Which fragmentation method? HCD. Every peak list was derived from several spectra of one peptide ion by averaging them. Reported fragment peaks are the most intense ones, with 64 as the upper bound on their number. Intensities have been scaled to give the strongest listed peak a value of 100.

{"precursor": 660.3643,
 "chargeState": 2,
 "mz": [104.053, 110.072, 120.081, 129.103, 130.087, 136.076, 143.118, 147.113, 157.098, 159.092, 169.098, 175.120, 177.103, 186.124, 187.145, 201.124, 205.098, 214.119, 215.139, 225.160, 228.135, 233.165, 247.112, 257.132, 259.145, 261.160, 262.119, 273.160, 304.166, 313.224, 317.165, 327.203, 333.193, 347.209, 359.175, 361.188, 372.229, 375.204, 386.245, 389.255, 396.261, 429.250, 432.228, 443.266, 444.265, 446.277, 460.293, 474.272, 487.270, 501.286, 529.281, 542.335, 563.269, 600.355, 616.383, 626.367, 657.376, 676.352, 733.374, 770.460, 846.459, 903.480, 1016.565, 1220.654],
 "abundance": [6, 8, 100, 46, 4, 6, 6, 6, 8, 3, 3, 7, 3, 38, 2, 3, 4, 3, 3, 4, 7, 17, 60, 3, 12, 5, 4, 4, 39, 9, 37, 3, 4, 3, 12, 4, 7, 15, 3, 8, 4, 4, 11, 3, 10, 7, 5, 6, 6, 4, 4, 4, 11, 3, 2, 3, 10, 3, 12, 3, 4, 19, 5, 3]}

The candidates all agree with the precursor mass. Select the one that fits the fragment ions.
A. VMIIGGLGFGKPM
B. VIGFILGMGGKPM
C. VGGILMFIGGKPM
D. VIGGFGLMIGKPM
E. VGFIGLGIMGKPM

E, sequence VGFIGLGIMGKPM. Matching the b and y ions to the spectrum gives 4 for A, 5 for B, 7 for C, 8 for D and 13 for E.

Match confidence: 0.99
Fragment annotation: imm. M at 104.053; imm. F at 120.081; a2 at 129.103; b2 at 157.098; internal-GF-CO at 177.103; internal-GK at 186.124; internal-GF at 205.098; internal-GLG at 228.135; internal-FI-CO at 233.165; y2 at 247.112; internal-FI at 261.160; b3 at 304.166; internal-MGK at 317.165; internal-GIMG at 359.175; y3 at 375.204; y4 at 432.228; a5 at 446.277; b5 at 474.272; y5 at 563.269; b7-H2O at 626.367; y6 at 676.352; y7 at 733.374; y8 at 846.459; y9 at 903.480; y10 at 1016.565; y12 at 1220.654